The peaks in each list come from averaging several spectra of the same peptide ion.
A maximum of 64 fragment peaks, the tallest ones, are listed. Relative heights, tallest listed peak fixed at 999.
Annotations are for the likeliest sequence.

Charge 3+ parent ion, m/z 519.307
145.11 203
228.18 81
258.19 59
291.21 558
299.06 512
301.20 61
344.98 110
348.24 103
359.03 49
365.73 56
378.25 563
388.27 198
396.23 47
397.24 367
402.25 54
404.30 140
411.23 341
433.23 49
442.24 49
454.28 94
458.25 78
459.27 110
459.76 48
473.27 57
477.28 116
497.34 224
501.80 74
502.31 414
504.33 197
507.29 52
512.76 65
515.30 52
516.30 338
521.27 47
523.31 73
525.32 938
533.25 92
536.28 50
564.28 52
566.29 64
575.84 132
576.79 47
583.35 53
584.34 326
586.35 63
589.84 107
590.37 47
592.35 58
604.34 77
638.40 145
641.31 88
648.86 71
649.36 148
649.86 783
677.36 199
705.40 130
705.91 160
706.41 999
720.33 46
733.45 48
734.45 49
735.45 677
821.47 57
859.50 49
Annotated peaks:
291.21  y1+ +K[iTRAQ4plex]
378.25  y2+ +S
525.32  y3+ +F
638.40  y4+ +I
735.45  y5+ +P
504.33  y6++ +K[iTRAQ4plex]
584.34  y7++ +C[Carbamidomethyl]
649.86  y8++ +M
258.19  b1+ +[iTRAQ4plex]-L
821.47  b4+ +MC[Carbamidomethyl]K[iTRAQ4plex]
411.23  b4++
459.76  b5++ +P
516.30  b6++ +I
589.84  b7++ +F
521.27  a3+
433.23  internal C[Carbamidomethyl]K[iTRAQ4plex]
564.28  internal MC[Carbamidomethyl]K[iTRAQ4plex]
145.11  tag ion
What it could be:
1. [iTRAQ4plex]-LMC[Carbamidomethyl]K[iTRAQ4plex]PIFSK[iTRAQ4plex], high
Formula: C63[13C]9H122N15[15N]3O15S2; Theoretical neutral mass: 1554.8991 Da; Share of listed intensity explained: 48%; Bonds covered: 8 of 8

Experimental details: Derived from Plasmodium falciparum. Fragmentation technique: HCD.